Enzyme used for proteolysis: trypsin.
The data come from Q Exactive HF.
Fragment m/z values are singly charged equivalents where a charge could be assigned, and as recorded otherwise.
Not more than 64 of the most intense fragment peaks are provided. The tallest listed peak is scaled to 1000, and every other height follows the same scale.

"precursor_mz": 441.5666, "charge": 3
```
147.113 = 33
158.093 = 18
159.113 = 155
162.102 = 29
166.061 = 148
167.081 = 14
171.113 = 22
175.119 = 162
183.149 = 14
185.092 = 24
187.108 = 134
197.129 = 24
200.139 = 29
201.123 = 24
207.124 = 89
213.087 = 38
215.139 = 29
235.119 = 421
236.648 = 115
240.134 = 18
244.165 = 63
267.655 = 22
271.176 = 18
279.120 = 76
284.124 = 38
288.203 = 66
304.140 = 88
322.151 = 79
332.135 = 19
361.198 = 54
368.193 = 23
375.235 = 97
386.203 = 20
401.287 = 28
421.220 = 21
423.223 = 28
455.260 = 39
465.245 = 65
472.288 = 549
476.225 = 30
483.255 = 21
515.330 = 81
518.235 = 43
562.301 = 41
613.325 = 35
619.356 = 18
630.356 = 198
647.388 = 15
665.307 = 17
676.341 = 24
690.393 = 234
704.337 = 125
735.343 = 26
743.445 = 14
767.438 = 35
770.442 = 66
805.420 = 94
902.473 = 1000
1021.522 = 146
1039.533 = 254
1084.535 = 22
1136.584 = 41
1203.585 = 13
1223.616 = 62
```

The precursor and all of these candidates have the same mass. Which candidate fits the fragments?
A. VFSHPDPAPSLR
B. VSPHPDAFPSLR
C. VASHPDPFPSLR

Choice B (VSPHPDAFPSLR). A count of matched b and y ions gives 6 for A, 15 for B and 10 for C.

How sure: 0.99
What each peak is: 158.09 -> y1-NH3, 159.11 -> a2, 167.08 -> internal SP-H2O, 175.12 -> y1, 185.09 -> internal SP, 187.11 -> b2, 201.12 -> internal SL, 207.12 -> internal PH-CO, 213.09 -> internal PD, 235.12 -> internal PH, 236.65 -> y4++, 271.18 -> y2-NH3, 284.12 -> internal PDA, 288.20 -> y2, 304.14 -> internal SPH-H2O, 322.15 -> internal SPH, 375.24 -> y3, 421.22 -> b4, 455.26 -> y4-NH3, 472.29 -> y4, 518.24 -> internal PHPDA, 619.36 -> y5, 665.31 -> internal PHPDAF, 676.34 -> a7, 690.39 -> y6, 704.34 -> b7, 805.42 -> y7, 902.47 -> y8, 1021.52 -> y9-H2O, 1039.53 -> y9, 1136.58 -> y10, 1223.62 -> y11